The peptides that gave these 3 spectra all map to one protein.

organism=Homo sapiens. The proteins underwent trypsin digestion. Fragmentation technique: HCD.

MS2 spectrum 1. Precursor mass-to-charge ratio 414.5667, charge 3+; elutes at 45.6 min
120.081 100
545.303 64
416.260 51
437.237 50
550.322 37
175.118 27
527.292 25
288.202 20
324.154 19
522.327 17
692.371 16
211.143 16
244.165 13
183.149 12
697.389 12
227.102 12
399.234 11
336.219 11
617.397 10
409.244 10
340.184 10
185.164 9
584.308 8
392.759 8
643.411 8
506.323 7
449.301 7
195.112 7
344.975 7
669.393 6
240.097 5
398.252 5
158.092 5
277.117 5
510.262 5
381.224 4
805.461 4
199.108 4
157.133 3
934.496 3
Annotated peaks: 120.081 [imm(F)], 545.303 [y4], 416.260 [y3], 437.237 [b4], 550.322 [b5], 175.118 [y1], 527.292 [y4-H2O], 288.202 [y2], 324.154 [PPE internal], 522.327 [a5], 692.371 [y5], 211.143 [b2], 183.149 [a2], 697.389 [b6], 227.102 [PE internal], 399.234 [y3-NH3], 409.244 [a4], 340.184 [PEL internal], 584.308 [PPELF internal], 195.112 [PP internal], 669.393 [a6], 398.252 [y3-H2O], 158.092 [y1-NH3], 277.117 [FE internal], 805.461 [y6], 199.108 [PE-CO internal], 934.496 [y7]
Top hit: LPPELFEQLR
Match confidence: near certain, 99%

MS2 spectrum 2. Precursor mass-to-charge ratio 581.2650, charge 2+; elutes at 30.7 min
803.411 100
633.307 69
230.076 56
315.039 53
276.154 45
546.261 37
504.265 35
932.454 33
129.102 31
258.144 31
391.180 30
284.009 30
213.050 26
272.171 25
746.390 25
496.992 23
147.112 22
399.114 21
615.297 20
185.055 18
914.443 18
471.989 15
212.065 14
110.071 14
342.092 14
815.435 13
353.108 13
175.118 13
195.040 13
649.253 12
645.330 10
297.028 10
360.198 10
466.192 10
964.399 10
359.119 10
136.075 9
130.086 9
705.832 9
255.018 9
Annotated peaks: 803.411 [y7], 633.307 [y5], 230.076 [b2], 276.154 [y2], 504.265 [y4], 932.454 [y8], 129.102 [y1-H2O], 258.144 [y2-H2O], 391.180 [y3], 213.050 [b2-NH3], 746.390 [y6], 147.112 [y1], 399.114 [b4-NH3], 615.297 [y5-H2O], 914.443 [y8-H2O], 212.065 [b2-H2O], 342.092 [b3-NH3], 359.119 [b3], 130.086 [y1-NH3]
Top hit: DNQ[Deamidated]GLELDEK
Match confidence: near certain, 99%

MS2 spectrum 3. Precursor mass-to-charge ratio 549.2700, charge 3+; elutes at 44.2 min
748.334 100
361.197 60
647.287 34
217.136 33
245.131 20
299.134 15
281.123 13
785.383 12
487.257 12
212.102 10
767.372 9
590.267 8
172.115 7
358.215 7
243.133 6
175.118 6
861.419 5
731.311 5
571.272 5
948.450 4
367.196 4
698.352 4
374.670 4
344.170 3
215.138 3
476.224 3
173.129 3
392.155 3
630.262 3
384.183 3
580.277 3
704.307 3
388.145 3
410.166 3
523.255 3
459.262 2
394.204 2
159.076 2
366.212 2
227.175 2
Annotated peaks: 748.334 [y6], 361.197 [y2], 647.287 [y5], 217.136 [a2], 245.131 [b2], 299.134 [PNS internal], 281.123 [PNS-H2O internal], 785.383 [b7], 487.257 [b4], 212.102 [PN internal], 767.372 [b7-H2O], 590.267 [y4], 358.215 [b3], 243.133 [LE internal], 175.118 [y1], 861.419 [y7], 731.311 [y6-NH3], 571.272 [y10-H2O²⁺], 948.450 [y8], 698.352 [b6], 374.670 [y6²⁺], 344.170 [y2-NH3], 215.138 [IT internal], 476.224 [y3], 630.262 [y5-NH3], 580.277 [y10²⁺], 388.145 [TGND internal], 459.262 [a4], 159.076 [TG internal], 227.175 [LL internal]
Top hit: MLLEPNSITGNDWR
Match confidence: near certain, 99%

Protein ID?
UNC5C-like protein (UNC5CL, Q8IV45).

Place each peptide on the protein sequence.
LPPELFEQLR (408-417), MLLEPNSITGNDWR (418-431), DNQGLELDEK (508-517).

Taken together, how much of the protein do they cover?
Covered residues: 34/518 (7%).